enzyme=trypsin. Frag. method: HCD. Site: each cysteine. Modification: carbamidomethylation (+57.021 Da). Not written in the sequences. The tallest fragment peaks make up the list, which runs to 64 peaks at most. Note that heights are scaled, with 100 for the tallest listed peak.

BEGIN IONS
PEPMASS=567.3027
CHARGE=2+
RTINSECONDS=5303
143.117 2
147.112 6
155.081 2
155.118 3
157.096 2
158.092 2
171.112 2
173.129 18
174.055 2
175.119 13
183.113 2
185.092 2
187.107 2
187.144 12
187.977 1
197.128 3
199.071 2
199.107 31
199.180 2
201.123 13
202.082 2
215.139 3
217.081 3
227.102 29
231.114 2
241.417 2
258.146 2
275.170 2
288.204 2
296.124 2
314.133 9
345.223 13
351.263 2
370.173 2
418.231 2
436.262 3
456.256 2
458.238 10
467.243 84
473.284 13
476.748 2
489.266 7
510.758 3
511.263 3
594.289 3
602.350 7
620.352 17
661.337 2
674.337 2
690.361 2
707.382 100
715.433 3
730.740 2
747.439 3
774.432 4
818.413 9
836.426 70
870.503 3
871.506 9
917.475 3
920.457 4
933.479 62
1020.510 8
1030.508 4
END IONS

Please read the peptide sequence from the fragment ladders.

In neutral form, the 2+ precursor at m/z 567.3027 has a mass of 1132.591 Da.

The y-ion series, read from the C-terminus, with a start of 19.018 (water plus a proton):
y1 175.119: +156.101 = R
y2 288.204: +113.085 = L/I
y3 345.223: +57.019 = G
y4 473.284: +128.061 = Q
y5 620.352: +147.068 = F
y6 707.382: +87.030 = S
y7 836.426: +129.044 = E
y8 933.479: +97.053 = P
y9 1020.510: +87.031 = S
Delta mass, final y ion to intact peptide (MH+): 113.09 = L/I

The spectrum is assigned to LSPESFQGLR, calculated mass 1132.588 Da. Note that the steps do not separate L from I.

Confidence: 99%
Assignments: y(6) at 707.382 | y(8)++ at 467.243 | y(7) at 836.426 | y(8) at 933.479 | int. PE-CO at 199.107 | int. PE at 227.102 | a(2) at 173.129 | y(5) at 620.352 | y(3) at 345.223 | y(4) at 473.284 | y(1) at 175.119 | b(2) at 201.123 | y(8)-H2O++ at 458.238 | y(7)-H2O at 818.413 | int. SPE at 314.133 | y(9) at 1020.510 | y(9)++ isotope at 511.263 | y(9)++ at 510.758 | int. ES at 217.081 | int. SP at 185.092 | y(4)-NH3 at 456.256 | y(2) at 288.204 | int. SPE-H2O at 296.124 | y(6)-NH3 at 690.361 | int. SP-CO at 157.096 | int. GL at 171.112 | b(2)-H2O at 183.113 | int. GL-CO at 143.117 | y(1)-NH3 at 158.092 | int. ES-H2O at 199.071